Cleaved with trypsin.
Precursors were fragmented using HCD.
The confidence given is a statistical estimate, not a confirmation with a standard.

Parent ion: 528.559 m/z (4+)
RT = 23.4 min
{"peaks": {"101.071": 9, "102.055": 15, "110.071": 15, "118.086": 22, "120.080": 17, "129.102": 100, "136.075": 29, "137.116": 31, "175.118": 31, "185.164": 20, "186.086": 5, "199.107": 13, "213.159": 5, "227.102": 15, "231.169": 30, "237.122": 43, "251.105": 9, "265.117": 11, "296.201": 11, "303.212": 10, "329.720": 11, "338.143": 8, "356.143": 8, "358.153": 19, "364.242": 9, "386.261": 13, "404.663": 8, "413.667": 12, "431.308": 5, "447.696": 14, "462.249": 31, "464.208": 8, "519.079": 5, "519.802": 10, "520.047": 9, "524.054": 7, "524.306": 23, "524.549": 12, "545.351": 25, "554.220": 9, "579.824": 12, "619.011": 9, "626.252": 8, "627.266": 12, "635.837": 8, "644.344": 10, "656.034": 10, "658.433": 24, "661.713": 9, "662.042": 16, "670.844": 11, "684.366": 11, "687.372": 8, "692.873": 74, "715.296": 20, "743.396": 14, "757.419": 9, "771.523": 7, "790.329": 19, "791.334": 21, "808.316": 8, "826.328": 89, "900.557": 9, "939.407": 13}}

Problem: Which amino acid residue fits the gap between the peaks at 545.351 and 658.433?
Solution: Gap 113.082: leucine or isoleucine (L/I), residue mass 113.084.

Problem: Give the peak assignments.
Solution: {"175.118": "y1 +R", "303.212": "y2 +K", "431.308": "y3 +K", "545.351": "y4 +N", "658.433": "y5 +L", "329.720": "y5²⁺", "771.523": "y6 +I", "386.261": "y6²⁺", "900.557": "y7 +E", "579.824": "y9²⁺ +EE", "644.344": "y10²⁺ +E", "692.873": "y11²⁺ +P", "462.249": "y11³⁺", "743.396": "y12²⁺ +T", "619.011": "y16³⁺", "661.713": "y17³⁺ +K", "129.102": "b2²⁺ +KK", "364.242": "b7²⁺", "635.837": "y10-NH3²⁺", "524.054": "precursor-H2O⁴⁺", "524.306": "precursor-NH3⁴⁺", "199.107": "int TP", "227.102": "int PE", "356.143": "int PEE", "102.055": "Imm-E", "662.042": "y17³⁺+i"}

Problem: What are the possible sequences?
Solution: KKGAKLTPEEEEILNKKR (99%)

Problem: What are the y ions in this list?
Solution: y1, y2, y3, y4, y5, y6, y7, y9, y10, y11, y12, y16 and y17.

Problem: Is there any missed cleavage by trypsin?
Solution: Yes, 5; the enzyme did not cut after K1, K2, K5, K16 and K17.

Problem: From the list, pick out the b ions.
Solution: b2 and b7.

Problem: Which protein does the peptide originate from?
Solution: Small ribosomal subunit protein eS8 (RPS8, P62241), residues 124 to 141.